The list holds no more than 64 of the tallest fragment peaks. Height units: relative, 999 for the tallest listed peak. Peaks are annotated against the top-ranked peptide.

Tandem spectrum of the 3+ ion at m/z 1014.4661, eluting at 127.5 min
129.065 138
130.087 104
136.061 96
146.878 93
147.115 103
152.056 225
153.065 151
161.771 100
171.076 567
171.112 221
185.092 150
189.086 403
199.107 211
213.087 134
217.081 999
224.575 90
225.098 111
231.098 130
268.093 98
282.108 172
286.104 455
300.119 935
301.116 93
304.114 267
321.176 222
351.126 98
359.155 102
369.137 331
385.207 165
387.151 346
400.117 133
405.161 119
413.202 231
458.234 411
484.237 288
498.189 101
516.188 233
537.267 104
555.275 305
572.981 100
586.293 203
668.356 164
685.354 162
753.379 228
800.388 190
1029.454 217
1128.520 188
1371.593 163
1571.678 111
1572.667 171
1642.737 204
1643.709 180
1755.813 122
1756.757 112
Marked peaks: 147.12 y1; 321.18 y3; 458.23 y4; 586.29 y5; 685.35 y6; 800.39 y7; 1029.45 y9; 1128.52 y10; 1371.59 y12; 1571.68 y14; 1642.74 y15; 1755.81 y16; 217.08 b2; 304.11 b3; 405.16 b4; 130.09 y1-NH3; 286.10 b3-H2O; 387.15 b4-H2O; 516.19 b5-H2O; 189.09 a2; 171.11 internal PT-CO; 185.09 internal PS; 199.11 internal PT; 213.09 internal TE-H2O; 225.10 internal HS; 231.10 internal TE; 282.11 internal PSD-H2O; 300.12 internal PSD; 385.21 internal ALAE; 413.20 internal PSDL; 484.24 internal PSDLA; 555.28 internal PSDLAA
Best candidate: TDSTEPTPSDLAALAEANEVNDDVQHSSK
Estimated confidence: confident, 99%
Modified residues: none
Theoretical neutral mass: 3040.3745 Da
Mass error: +0.6 ppm
Explained intensity: 70%
Cleavages seen: 15 of 28

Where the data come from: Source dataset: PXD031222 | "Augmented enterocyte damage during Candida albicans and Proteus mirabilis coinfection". Species listed for the study: Candida albicans and Proteus mirabilis HI4320. The sample: strain: HI4320; medium: KBM cell culture medium; treatment: none (unconditioned medium); time: 5 h. Proteins were cut into peptides with trypsin. Mass spectrometer: Q Exactive HF.